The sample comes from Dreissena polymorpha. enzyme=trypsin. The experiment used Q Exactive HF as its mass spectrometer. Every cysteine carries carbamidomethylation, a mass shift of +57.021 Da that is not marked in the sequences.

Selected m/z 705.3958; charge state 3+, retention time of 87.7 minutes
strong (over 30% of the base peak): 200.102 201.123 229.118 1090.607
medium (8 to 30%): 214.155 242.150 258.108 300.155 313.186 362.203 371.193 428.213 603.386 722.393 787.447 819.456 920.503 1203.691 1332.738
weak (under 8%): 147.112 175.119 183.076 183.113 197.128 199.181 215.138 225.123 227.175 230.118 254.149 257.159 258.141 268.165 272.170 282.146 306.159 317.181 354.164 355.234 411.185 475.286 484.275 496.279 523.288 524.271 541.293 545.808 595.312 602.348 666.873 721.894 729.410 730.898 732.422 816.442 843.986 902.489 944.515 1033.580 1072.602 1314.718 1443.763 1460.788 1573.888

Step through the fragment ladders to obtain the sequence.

Since the precursor at m/z 705.3958 has charge 3+, its neutral mass is 2113.166 Da.

The y ions, taken from the C-terminus, build up from water plus a proton (19.018):
y1 147.112: +128.094 = K
y3 362.203: +215.091 = maybe N + T, or Q + S; order not shown
y4 475.286: +113.083 = L/I
y5 603.386: +128.100 = K
y6 732.422: +129.036 = E
y7 819.456: +87.034 = S
y8 920.503: +101.047 = T
y9 1033.580: +113.077 = L/I
y10 1090.607: +57.027 = G
y11 1203.691: +113.084 = L/I
y12 1332.738: +129.047 = E
y13 1460.788: +128.050 = Q
y14 1573.888: +113.100 = L/I
From the final y ion to the full peptide (MH+): 540.28 = a stretch that the mass alone does not identify

Series: b; read from: N-terminus; start: a proton (1.007):
b2 229.118: +228.111 = maybe D + L/I, or E + V, or M + P; order not shown
b3 300.155: +71.037 = A
b4 428.213: +128.058 = Q
b5 541.293: +113.080 = L/I

Result: (228.111 Da)AQLLQELGLTSEKL(215.091 Da)K, incomplete where a mass is shown. L stands for leucine or isoleucine, which have the same mass.

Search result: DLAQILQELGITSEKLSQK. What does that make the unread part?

- DL: calculated 228.111, observed 228.111
- SQ: calculated 215.091, observed 215.091
Peptide mass: 2113.163 Da (calculated).

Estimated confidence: very high
What each peak is:
- y1+, 147.112
- y3+, 362.203
- y4+, 475.286
- y5+, 603.386
- y6+, 732.422
- y7+, 819.456
- y8+, 920.503
- y9+, 1033.580
- y10+, 1090.607
- y10++, 545.808
- y11+, 1203.691
- y11++, 602.348
- y12+, 1332.738
- y12++, 666.873
- y13+, 1460.788
- y13++, 730.898
- y14+, 1573.888
- y14++, 787.447
- y15++, 843.986
- b2+, 229.118
- b3+, 300.155
- b4+, 428.213
- b5+, 541.293
- y2-H2O+, 257.159
- y2-NH3+, 258.141
- y8-H2O+, 902.489
- y10-H2O+, 1072.602
- y12-H2O+, 1314.718
- y13-NH3+, 1443.763
- y13-H2O++, 721.894
- y13-NH3++, 722.393
- b3-H2O+, 282.146
- b4-NH3+, 411.185
- b5-H2O+, 523.288
- b5-NH3+, 524.271
- a2+, 201.123
- internal IT-H2O, 197.128
- internal IL-CO, 199.181
- internal AQ, 200.102
- internal QI-CO, 214.155
- internal IT, 215.138
- internal IL, 227.175
- internal QI, 242.150
- internal QE, 258.108
- internal LAQ, 313.186
- internal QIL, 355.234
- internal LQE, 371.193
- internal ILQE, 484.275